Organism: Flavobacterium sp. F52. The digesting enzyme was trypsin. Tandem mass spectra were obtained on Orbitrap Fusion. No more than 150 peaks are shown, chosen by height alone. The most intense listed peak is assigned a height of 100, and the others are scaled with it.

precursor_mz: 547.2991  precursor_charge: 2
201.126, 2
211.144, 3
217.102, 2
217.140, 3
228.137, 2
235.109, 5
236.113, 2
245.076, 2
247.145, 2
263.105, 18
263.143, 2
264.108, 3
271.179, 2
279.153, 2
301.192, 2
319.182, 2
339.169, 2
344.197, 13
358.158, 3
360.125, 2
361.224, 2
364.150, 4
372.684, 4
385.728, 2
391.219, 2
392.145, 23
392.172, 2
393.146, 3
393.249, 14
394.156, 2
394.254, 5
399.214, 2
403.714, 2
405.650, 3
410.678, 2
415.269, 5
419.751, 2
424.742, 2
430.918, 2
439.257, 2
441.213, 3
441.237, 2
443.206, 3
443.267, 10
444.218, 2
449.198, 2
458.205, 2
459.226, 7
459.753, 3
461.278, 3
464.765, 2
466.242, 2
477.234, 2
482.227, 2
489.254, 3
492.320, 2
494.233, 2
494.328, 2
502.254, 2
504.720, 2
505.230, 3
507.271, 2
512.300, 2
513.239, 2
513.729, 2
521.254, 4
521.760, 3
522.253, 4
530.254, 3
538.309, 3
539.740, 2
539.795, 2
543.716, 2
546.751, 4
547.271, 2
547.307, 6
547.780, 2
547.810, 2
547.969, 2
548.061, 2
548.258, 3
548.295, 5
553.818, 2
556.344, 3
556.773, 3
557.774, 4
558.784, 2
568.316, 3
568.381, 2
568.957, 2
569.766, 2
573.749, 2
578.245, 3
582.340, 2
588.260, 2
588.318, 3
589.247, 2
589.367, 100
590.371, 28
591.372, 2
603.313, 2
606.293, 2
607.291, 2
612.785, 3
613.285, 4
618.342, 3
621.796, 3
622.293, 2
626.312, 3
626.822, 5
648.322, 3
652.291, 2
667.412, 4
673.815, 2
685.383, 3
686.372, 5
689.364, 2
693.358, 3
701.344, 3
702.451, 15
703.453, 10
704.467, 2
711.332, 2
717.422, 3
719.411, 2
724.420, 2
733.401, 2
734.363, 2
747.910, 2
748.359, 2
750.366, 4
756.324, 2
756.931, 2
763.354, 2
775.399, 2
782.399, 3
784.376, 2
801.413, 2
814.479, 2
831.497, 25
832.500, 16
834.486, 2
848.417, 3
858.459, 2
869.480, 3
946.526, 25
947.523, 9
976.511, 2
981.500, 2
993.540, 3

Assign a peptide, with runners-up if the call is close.
  FDEIPVFVK [99%]

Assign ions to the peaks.
211.144: int. IP; 235.109: a2+; 236.113: a2+ iso1; 245.076: int. DE; 247.145: int. VF; 263.105: b2+; 264.108: b2+ iso1; 344.197: int. PVF; 358.158: int. DEI; 364.150: a3+; 392.145: b3+; 393.146: b3+ iso1; 393.249: y3+; 394.254: y3+ iso1; 439.257: int. EIPV; 443.267: int. PVFV; 464.765: y8-H2O++; 477.234: a4+; 492.320: y4+; 505.230: b4+; 589.367: y5+; 590.371: y5+ iso1; 591.372: y5+ iso2; 701.344: b6+; 702.451: y6+; 703.453: y6+ iso1; 814.479: y7-NH3+; 831.497: y7+; 832.500: y7+ iso1; 848.417: b7+; 946.526: y8+; 947.523: y8+ iso1

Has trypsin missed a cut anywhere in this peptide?
No.

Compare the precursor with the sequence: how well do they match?
The m/z should be 547.3001 in theory, so the error is -1.7 ppm.

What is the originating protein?
Alpha-glucosidase (NU08_2370, A0A444VZ18, Flavobacterium anhuiense), residues 660 to 668; it is shared, with other genes numbering 2.

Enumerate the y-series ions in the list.
y3, y4, y5, y6, y7 and y8.